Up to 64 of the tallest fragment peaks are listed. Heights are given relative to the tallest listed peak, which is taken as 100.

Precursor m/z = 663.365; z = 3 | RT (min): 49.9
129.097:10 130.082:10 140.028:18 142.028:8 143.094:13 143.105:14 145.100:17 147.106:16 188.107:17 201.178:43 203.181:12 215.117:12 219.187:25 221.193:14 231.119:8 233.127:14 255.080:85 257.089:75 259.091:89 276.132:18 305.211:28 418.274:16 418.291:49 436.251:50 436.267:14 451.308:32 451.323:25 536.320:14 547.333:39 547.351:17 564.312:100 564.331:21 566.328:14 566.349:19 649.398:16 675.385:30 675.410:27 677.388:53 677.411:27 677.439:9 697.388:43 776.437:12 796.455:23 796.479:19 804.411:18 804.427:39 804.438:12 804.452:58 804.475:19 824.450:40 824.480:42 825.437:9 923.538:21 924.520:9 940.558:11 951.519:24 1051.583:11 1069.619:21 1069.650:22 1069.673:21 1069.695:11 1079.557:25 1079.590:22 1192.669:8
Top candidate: [iTRAQ8plex]-LEQEFQLVMDK[iTRAQ8plex]
Probability: 0.99
Formula: C75[13C]14H146N20[15N]2O26S
Monoisotopic mass: 1987.0910 Da
Matched intensity: 20%
Bond coverage: 10 of 10
Protein: Protein-lysine N-methyltransferase Ahy_B04g071885 (Ahy_B04g071885, A0A444ZLW1)
Position in protein: 252-262
Measured neutral mass: 1987.073 Da
Residues whose order the peaks leave open: none
Marked peaks:
129.097 10 none
130.082 10 none
140.028 18 none
142.028 8 none
143.094 13 none
143.105 14 none
145.100 17 none
147.106 16 none
188.107 17 none
201.178 43 none
203.181 12 none
215.117 12 none
219.187 25 none
221.193 14 none
231.119 8 none
233.127 14 none
255.080 85 none
257.089 75 none
259.091 89 none
276.132 18 none
305.211 28 whole tag
418.274 16 none
418.291 49 b1
436.251 50 none
436.267 14 none
451.308 32 none
451.323 25 y1
536.320 14 none
547.333 39 b2
547.351 17 none
564.312 100 none
564.331 21 none
566.328 14 none
566.349 19 y2
649.398 16 none
675.385 30 none
675.410 27 b3
677.388 53 none
677.411 27 none
677.439 9 none
697.388 43 y3
776.437 12 none
796.455 23 y4
796.479 19 none
804.411 18 none
804.427 39 none
804.438 12 b4
804.452 58 none
804.475 19 none
824.450 40 none
824.480 42 none
825.437 9 none
923.538 21 none
924.520 9 none
940.558 11 none
951.519 24 b5
1051.583 11 a6
1069.619 21 none
1069.650 22 none
1069.673 21 none
1069.695 11 none
1079.557 25 b6
1079.590 22 none
1192.669 8 b7

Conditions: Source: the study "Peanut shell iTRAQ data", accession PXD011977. The sample material stems from Arachis hypogaea. Sample details: run type: fraction series; material: shell; extract: high-pH reversed-phase peptide fraction; itraq channels: mixed treatment conditions. The protein sample was treated with trypsin for digestion. Measured on TripleTOF 5600.